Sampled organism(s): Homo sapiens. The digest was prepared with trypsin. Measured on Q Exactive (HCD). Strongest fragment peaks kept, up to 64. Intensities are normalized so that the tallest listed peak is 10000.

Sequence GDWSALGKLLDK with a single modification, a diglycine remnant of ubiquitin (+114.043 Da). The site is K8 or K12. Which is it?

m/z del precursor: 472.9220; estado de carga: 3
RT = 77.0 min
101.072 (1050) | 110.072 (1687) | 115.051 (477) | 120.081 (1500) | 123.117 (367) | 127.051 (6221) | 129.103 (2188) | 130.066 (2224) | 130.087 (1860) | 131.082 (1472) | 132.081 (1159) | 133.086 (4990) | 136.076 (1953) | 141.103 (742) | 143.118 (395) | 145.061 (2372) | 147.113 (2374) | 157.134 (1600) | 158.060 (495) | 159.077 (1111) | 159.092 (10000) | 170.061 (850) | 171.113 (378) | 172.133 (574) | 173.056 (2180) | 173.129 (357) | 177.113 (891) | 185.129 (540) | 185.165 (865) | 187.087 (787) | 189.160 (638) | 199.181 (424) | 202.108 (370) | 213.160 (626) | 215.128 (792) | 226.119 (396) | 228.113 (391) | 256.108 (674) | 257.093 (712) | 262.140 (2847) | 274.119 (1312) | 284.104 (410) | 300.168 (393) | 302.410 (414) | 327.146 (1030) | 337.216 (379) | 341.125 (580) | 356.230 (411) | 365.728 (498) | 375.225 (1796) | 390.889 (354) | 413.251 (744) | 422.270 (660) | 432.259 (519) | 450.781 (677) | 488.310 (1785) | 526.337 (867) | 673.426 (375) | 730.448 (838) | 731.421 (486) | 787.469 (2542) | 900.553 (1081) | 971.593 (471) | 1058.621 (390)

Localization to K8 is in line with y(1) at 147.113, y(2) at 262.140 and y(3) at 375.225; localization to K12 is not. It sits on K8: GDWSALGK(gg)LLDK.

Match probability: 0.99
Assigned peaks: 129.103 [y(1)-H2O] | 130.087 [y(1)-NH3] | 131.082 [int. SA-CO] | 143.118 [int. LG-CO] | 145.061 [a(2)] | 147.113 [y(1)] | 157.134 [int. AL-CO] | 159.077 [int. SA] | 159.092 [immonium W] | 171.113 [int. LG] | 173.056 [b(2)] | 185.129 [int. AL] | 256.108 [int. WS-H2O] | 262.140 [y(2)] | 274.119 [int. WS] | 300.168 [int. GK(gg)] | 341.125 [b(3)-H2O] | 356.230 [int. K(gg)L] | 365.728 [y(5)^2+] | 375.225 [y(3)] | 413.251 [int. LGK(gg)] | 450.781 [y(7)^2+] | 488.310 [y(4)] | 526.337 [int. LGK(gg)L] | 730.448 [y(5)] | 787.469 [y(6)] | 900.553 [y(7)] | 971.593 [y(8)] | 1058.621 [y(9)]